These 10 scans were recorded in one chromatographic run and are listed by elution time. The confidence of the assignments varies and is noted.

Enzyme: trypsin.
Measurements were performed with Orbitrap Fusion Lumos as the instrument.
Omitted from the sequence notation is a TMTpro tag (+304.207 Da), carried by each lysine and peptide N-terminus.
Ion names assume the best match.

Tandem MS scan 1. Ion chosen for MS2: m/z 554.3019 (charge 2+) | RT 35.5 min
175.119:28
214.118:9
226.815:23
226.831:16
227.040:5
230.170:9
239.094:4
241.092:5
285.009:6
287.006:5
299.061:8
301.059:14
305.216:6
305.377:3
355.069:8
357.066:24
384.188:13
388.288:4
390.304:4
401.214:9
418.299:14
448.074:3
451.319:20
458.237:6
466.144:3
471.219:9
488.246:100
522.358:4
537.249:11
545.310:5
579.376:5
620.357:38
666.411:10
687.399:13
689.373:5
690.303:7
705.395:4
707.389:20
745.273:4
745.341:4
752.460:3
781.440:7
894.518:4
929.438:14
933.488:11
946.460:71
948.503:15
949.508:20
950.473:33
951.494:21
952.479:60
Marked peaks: 175.12 y1+, 305.22 intact tag, 384.19 y3-NH3+, 390.30 a1+, 401.21 y3+, 418.30 b1+, 471.22 y4-NH3+, 488.25 y4+, 620.36 b3+, 689.37 b4-H2O+, 690.30 y6+, 707.39 b4+, 933.49 b6+
Assignment: LSDSPER (moderate, 80%)

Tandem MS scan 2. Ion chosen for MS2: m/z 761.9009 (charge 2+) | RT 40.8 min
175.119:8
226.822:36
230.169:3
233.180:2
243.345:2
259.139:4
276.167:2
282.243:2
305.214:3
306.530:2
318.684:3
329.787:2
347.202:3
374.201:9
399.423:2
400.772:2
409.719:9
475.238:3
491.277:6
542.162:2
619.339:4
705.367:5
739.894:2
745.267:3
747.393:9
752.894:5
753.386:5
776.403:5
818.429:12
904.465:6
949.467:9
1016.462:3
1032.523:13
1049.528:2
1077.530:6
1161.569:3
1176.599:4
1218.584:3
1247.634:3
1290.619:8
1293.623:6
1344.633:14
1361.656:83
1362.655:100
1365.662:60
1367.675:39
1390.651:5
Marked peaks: 175.12 y1+, 259.14 y2-NH3+, 276.17 y2+, 305.21 intact tag, 347.20 y3+, 491.28 b2+, 619.34 b3+, 705.37 y6+, 747.39 b4+, 752.89 parent-H2O++, 753.39 parent-NH3++, 776.40 y7+, 818.43 b5+, 904.47 y8+, 949.47 b6+, 1032.52 y9+, 1049.53 a7+, 1077.53 b7+, 1161.57 y10+, 1176.60 b8+, 1247.63 b9+
Assignment: GEQQAMQVATR (very strong, 99%)
Formula: C56[13C]7H108N18[15N]2O21S
Precursor error: -1.4 ppm
Matched intensity: 23%

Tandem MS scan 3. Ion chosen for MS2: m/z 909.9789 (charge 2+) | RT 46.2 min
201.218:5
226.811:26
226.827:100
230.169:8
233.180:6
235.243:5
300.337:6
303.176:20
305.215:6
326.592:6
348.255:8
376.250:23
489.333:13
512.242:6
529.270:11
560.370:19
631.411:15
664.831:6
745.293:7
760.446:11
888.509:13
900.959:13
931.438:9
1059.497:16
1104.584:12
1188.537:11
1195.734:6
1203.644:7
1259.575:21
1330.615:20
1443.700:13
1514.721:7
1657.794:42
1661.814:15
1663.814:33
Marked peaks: 303.18 y2+, 305.22 intact tag, 348.26 a1+, 376.25 b1+, 489.33 b2+, 512.24 y4-NH3+, 529.27 y4+, 560.37 b3+, 631.41 b4+, 760.45 b5+, 888.51 b6+, 900.96 parent-H2O++, 931.44 y8+, 1059.50 y9+, 1104.58 b8+, 1188.54 y10+, 1203.64 b9+, 1259.58 y11+, 1330.62 y12+, 1443.70 y13+
Assignment: ALAAEQSEVSPEQR (very strong, 99%)
Formula: C70[13C]7H128N20[15N]2O28
Precursor error: -0.6 ppm
Matched intensity: 49%

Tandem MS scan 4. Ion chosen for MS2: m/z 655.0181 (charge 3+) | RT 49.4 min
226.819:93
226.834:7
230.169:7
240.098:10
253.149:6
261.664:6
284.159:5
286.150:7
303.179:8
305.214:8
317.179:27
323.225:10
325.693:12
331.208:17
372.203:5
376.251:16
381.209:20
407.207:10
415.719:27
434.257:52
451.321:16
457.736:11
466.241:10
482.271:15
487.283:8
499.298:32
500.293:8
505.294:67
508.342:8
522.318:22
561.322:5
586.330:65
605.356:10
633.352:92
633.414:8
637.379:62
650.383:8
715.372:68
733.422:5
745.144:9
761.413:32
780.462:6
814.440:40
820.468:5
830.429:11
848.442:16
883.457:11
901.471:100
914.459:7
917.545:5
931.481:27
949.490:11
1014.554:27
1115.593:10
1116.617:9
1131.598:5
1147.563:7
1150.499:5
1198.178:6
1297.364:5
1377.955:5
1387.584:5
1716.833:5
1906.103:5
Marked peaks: 284.16 int(SPV), 286.15 y2-NH3+, 303.18 y2+, 305.21 intact tag, 434.26 b1+, 482.27 y4-NH3+, 487.28 b2-H2O+, 499.30 y4+, 505.29 b2+, 586.33 y5+, 605.36 a3+, 633.35 b3+, 715.37 y6+, 761.41 b4+, 814.44 y7+, 830.43 b5-H2O+, 848.44 b5+, 883.46 y8-H2O+, 901.47 y8+, 931.48 b6-H2O+, 949.49 b6+, 1014.55 y9+, 1131.60 b8-H2O+
Assignment: EAQQSTLSVESPVQR (very strong, 99%)
Formula: C76[13C]7H140N22[15N]2O30
Precursor error: -0.9 ppm
Matched intensity: 58%

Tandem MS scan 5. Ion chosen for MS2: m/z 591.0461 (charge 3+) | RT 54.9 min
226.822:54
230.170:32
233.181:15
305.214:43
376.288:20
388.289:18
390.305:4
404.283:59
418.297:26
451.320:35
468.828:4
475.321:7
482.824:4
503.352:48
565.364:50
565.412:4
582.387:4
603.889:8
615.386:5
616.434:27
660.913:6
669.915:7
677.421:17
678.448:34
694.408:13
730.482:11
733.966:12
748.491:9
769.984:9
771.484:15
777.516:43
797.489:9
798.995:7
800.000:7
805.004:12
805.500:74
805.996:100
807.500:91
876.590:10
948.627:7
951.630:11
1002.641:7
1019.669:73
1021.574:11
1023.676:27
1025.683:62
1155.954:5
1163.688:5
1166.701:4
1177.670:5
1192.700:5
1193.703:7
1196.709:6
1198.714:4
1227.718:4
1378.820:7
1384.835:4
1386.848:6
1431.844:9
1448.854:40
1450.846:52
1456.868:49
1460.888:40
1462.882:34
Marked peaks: 305.21 intact tag, 390.31 a1+, 418.30 b1+, 451.32 y1+, 475.32 b2+, 482.82 b4++, 565.36 y2+, 603.89 b6++, 660.91 b7++, 677.42 y7++, 694.41 y3+, 807.50 y4+
Assignment: LGGKLENK (very strong, 99%)
Formula: C61[13C]21H142N14[15N]6O21
Precursor error: -1.1 ppm
Matched intensity: 21%

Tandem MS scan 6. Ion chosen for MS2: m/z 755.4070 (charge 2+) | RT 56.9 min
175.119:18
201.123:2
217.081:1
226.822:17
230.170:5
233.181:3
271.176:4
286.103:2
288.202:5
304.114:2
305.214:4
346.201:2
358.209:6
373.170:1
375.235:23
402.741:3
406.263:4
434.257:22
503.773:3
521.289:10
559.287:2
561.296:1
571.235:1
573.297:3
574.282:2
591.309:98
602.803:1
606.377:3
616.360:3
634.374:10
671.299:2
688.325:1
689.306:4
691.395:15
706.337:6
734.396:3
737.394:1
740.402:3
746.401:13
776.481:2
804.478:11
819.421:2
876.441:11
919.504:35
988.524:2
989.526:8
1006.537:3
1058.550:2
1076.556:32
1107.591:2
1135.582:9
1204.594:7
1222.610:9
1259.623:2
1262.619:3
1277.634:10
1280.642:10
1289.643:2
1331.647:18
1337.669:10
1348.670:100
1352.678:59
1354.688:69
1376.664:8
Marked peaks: 175.12 y1+, 201.12 int(SL), 217.08 int(SE), 271.18 y2-NH3+, 286.10 int(SES-H2O), 288.20 y2+, 304.11 int(SES), 305.21 intact tag, 358.21 y3-NH3+, 373.17 int(GLDS), 375.24 y3+, 406.26 a1+, 434.26 b1+, 521.29 b2+, 573.30 y5-H2O+, 574.28 y5-NH3+, 591.31 y5+, 606.38 a3+, 616.36 b3-H2O+, 634.37 b3+, 688.33 y6-H2O+, 689.31 y6-NH3+, 691.40 b4+, 706.34 y6+, 746.40 parent-H2O++, 776.48 a5+, 804.48 b5+, 819.42 y7+, 876.44 y8+, 919.50 b6+, 988.52 b7-H2O+, 989.53 y9+, 1006.54 b7+, 1058.55 y10-H2O+, 1076.56 y10+, 1107.59 a8+, 1135.58 b8+, 1204.59 b9-H2O+, 1222.61 b9+
Assignment: ESLGLDSESIR (very strong, 99%)
Formula: C57[13C]7H109N15[15N]2O24
Precursor error: -0.8 ppm
Matched intensity: 54%

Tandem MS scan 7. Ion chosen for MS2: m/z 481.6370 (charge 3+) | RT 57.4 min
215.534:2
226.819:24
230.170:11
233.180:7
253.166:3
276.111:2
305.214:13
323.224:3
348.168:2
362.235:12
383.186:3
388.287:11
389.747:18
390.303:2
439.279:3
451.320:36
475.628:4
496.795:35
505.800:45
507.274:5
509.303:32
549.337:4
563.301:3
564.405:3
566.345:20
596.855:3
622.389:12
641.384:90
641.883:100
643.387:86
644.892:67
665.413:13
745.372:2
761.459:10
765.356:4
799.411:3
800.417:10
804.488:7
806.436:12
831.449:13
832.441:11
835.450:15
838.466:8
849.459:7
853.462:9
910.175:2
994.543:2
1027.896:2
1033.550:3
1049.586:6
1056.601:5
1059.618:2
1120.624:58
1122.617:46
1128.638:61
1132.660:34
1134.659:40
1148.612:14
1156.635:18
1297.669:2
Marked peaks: 305.21 intact tag, 362.24 b1+, 389.75 b4++, 439.28 b5++, 451.32 y1+, 475.63 parent-H2O+++, 496.80 b6++, 509.30 b2+, 566.35 y2+, 622.39 b3+, 665.41 y3+, 761.46 b4-NH3+, 804.49 y4-NH3+
Assignment: GFIRVDK (very strong, 99%)
Formula: C54[13C]14H113N13[15N]4O16
Precursor error: -0.7 ppm
Matched intensity: 20%

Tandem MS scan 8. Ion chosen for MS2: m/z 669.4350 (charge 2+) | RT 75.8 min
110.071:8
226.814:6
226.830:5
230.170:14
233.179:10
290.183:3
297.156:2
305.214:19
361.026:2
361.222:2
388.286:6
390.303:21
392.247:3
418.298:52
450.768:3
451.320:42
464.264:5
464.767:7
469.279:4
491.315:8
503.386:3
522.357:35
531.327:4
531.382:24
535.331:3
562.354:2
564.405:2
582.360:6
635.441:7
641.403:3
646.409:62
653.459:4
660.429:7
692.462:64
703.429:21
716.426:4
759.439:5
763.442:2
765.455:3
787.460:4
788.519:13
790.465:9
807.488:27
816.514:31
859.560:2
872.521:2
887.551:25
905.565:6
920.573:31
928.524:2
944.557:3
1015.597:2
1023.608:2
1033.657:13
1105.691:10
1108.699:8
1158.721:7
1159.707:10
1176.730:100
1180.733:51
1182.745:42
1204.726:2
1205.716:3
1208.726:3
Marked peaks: 305.21 intact tag, 390.30 a1+, 418.30 b1+, 451.32 y1+, 503.39 a2+, 522.36 y2+, 531.38 b2+, 635.44 y3+, 646.41 b3+, 660.43 parent-H2O++, 692.46 y4+, 703.43 b4+, 788.52 a5+, 790.47 y5-NH3+, 807.49 y5+, 816.51 b5+, 859.56 a6+, 887.55 b6+, 920.57 y6+
Assignment: LLDGLAK (very strong, 98%)
Formula: C49[13C]14H110N10[15N]4O16
Precursor error: -1.6 ppm
Matched intensity: 56%

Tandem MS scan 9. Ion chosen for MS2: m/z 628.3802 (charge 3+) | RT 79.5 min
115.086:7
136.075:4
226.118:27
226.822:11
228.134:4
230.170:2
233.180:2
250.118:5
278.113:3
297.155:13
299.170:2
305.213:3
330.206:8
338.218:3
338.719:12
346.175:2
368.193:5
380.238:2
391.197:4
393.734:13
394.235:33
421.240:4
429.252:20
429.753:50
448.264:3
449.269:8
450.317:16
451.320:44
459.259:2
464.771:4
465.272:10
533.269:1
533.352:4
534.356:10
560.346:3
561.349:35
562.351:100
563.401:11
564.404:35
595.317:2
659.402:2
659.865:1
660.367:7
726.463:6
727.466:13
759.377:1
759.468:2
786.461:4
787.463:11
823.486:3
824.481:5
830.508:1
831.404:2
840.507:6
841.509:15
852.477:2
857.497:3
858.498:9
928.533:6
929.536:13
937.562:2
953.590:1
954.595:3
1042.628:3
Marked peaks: 136.08 Y immonium, 226.12 int(PQ), 228.13 int(LN), 250.12 int(NY-CO), 278.11 int(NY), 297.16 int(PQA), 299.17 int(ALN), 305.21 intact tag, 368.19 int(PQAA), 391.20 int(LNY), 449.27 b2+, 451.32 y1+, 534.36 a3+, 562.35 b3+, 564.40 y2+, 595.32 int(PQAALN), 659.40 b4+, 727.47 y3+, 759.47 a5+, 787.46 b5+, 824.48 y4-NH3+, 830.51 a6+, 841.51 y4+, 858.50 b6+, 929.54 b7+, 937.56 y5-NH3+, 954.60 y5+, 1042.63 b8+
Assignment: SGLPQAALNYIK (very strong, 99%)
Formula: C74[13C]14H145N17[15N]4O23
Precursor error: +0.8 ppm
Matched intensity: 54%

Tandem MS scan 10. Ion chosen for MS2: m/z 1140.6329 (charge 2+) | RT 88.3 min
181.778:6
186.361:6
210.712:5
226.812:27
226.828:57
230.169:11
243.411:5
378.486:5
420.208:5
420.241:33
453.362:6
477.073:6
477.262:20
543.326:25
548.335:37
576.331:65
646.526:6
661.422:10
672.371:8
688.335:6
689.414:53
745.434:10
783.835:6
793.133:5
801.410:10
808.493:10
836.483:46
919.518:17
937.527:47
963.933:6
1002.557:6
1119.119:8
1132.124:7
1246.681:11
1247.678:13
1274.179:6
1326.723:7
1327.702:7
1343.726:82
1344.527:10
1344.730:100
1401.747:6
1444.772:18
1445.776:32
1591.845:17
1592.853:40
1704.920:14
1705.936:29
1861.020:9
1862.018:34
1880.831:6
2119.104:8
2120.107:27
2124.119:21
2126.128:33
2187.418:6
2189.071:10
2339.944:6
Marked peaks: 420.24 b1+, 477.26 b2+, 543.33 y5+, 548.34 a3+, 576.33 b3+, 661.42 a4+, 672.37 y13++, 689.41 b4+, 808.49 a5+, 836.48 b5+, 919.52 b6-H2O+, 937.53 b6+, 1002.56 y10+, 1132.12 parent-NH3++, 1246.68 y12+, 1247.68 y12+ isotope, 1343.73 y13+, 1344.73 y13+ isotope, 1444.77 y14+, 1591.85 y15+, 1704.92 y16+, 1861.02 y18+
Assignment: DGVLFTPPFTSSALPGITR (very strong, 99%)
Formula: C99[13C]7H167N23[15N]2O30
Precursor error: +1.2 ppm
Matched intensity: 57%